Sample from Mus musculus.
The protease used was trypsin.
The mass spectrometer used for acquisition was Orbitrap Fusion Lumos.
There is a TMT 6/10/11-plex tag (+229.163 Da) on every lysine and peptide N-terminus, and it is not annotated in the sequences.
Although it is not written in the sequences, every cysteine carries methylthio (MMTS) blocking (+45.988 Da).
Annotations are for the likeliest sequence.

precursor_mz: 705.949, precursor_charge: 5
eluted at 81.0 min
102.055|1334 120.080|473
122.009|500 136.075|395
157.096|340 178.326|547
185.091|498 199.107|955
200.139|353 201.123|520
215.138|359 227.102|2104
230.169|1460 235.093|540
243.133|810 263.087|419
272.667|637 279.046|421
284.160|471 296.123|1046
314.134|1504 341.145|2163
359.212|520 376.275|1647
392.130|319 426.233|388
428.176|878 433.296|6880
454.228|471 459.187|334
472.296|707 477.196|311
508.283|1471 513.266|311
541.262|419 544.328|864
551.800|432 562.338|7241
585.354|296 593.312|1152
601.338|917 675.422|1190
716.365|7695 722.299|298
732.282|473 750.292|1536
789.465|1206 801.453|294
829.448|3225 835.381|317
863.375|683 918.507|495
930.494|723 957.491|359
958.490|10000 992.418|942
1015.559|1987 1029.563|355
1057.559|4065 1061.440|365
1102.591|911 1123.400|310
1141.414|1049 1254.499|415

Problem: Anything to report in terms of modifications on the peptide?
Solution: Yes, modified as follows: deamidation on Q3.

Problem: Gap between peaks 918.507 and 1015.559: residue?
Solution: The residue mass of proline (P) is 97.053, which matches the gap of 97.052.

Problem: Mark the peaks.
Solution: immonium E = 102.055 | immonium Y = 136.075 | int SP-CO = 157.096 | int SP = 185.091 | int PE-CO = 199.107 | int IS = 201.123 | int LQ[+0.9840]-CO = 215.138 | int PE = 227.102 | intact tag = 230.169 | int CI-CO = 235.093 | int LQ[+0.9840] = 243.133 | int CI = 263.087 | y3-H2O++ = 272.667 | int EC = 279.046 | int PES-H2O = 296.123 | int PES = 314.134 | int PEN = 341.145 | b1 = 359.212 | y1 = 376.275 | int LEC = 392.130 | int SPEN = 428.176 | y2 = 433.296 | int PENI = 454.228 | b2 = 472.296 | int PESY = 477.196 | y7++ = 508.283 | y3-H2O = 544.328 | y8++ = 551.800 | y3 = 562.338 | b3 = 601.338 | y4 = 675.422 | b4 = 716.365 | y5 = 789.465 | a5 = 801.453 | b5 = 829.448 | y6 = 918.507 | a6 = 930.494 | b6 = 958.490 | y7 = 1015.559 | a7 = 1029.563 | b7 = 1057.559 | y8 = 1102.591

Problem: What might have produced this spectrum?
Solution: ELQ[+0.9840]DIEVPESYSGELECIISPENIEGK
Probability correct: 99%

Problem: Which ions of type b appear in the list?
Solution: b1, b2, b3, b4, b5, b6 and b7.